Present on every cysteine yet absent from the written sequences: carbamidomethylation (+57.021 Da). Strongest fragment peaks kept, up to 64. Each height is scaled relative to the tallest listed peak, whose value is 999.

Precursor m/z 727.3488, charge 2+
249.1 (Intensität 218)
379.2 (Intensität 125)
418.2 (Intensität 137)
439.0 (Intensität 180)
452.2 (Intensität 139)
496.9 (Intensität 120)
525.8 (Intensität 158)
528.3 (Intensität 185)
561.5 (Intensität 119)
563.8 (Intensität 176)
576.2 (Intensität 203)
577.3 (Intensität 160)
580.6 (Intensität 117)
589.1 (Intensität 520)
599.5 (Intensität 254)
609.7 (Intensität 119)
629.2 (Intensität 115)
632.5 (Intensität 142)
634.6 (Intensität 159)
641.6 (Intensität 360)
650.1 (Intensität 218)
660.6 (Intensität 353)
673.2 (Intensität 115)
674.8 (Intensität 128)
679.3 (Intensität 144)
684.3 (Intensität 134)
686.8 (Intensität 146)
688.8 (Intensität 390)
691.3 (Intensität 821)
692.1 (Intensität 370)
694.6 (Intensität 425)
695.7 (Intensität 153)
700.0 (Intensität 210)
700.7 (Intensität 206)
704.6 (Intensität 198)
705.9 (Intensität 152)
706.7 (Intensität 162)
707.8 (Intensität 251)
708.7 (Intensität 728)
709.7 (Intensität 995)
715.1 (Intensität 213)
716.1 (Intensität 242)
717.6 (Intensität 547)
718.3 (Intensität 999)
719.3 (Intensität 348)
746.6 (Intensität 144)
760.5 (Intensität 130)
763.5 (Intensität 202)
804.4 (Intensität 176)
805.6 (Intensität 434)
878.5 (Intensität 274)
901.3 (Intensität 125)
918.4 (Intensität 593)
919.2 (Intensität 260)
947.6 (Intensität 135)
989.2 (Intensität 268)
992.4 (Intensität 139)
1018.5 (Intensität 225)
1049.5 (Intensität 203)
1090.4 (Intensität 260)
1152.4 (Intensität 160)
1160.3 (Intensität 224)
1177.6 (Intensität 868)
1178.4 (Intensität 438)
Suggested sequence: YISTANLDGTDQR (prob. 0.99)
Calculated monoisotopic mass: 1452.6845 Da | Explained intensity: 39% | Neutral mass: 1452.683 Da | Order not shown by the fragments: Y1-I2, T4-A5, G9-T10, D11-R13
Annotated peaks: 249.1 (a2), 418.2 (y3), 576.2 (y5), 589.1 (y11 2+), 650.1 (b6), 691.3 (y6), 692.1 (y6 13C), 718.3 (precursor-H2O 2+), 763.5 (b7), 804.4 (y7), 878.5 (b8), 901.3 (y8-NH3), 918.4 (y8), 919.2 (y8 13C), 1018.5 (b10-H2O), 1090.4 (y10), 1177.6 (y11), 1178.4 (y11 13C)

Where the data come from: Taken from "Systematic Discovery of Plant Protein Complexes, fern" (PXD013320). Sample: Ceratopteris richardii. Sample conditions: run type: fraction series; material: frond extract; extract: native extract, size exclusion chromatography. The digest was prepared with trypsin. Tandem mass spectra were obtained on Orbitrap Fusion. Fragment m/z values are accurate only to about 0.5.